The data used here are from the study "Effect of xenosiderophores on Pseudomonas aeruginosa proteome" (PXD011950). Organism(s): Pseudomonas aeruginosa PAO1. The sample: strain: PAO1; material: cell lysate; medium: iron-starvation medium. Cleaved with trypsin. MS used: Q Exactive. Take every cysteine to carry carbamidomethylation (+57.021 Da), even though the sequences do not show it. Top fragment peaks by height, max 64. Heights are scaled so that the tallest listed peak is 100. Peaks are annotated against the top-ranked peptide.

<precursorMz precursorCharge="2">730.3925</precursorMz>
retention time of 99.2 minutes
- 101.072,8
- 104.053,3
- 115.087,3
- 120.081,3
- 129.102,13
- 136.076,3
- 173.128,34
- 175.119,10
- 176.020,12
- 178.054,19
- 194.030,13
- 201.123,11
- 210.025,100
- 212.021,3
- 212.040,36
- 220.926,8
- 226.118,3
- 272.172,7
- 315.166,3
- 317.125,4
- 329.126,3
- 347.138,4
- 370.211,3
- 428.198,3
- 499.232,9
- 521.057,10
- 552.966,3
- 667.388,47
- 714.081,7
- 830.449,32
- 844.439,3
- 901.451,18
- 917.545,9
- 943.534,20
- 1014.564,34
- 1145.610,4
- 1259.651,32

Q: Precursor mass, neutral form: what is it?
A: Computed: 1458.770 Da. Method: (m/z − 1.00728) × 2.

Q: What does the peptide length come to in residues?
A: A total of 14 residues.

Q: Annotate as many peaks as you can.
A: 175.12 = y1 +R, 272.17 = y2 +P, 667.39 = y6, 830.45 = y7 +Y, 943.53 = y8 +L, 1014.56 = y9 +A, 1145.61 = y10 +M, 1259.65 = y12 +GG, 201.12 = b2 +TV, 315.17 = b4 +GG, 428.20 = b5-H2O, 499.23 = b6-H2O, 173.13 = a2, 226.12 = internal PQ, 317.13 = internal GGMA, 101.07 = imm(Q), 104.05 = imm(M), 136.08 = imm(Y)

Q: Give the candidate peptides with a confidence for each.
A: TVGGMALYPQGLPR [0.99]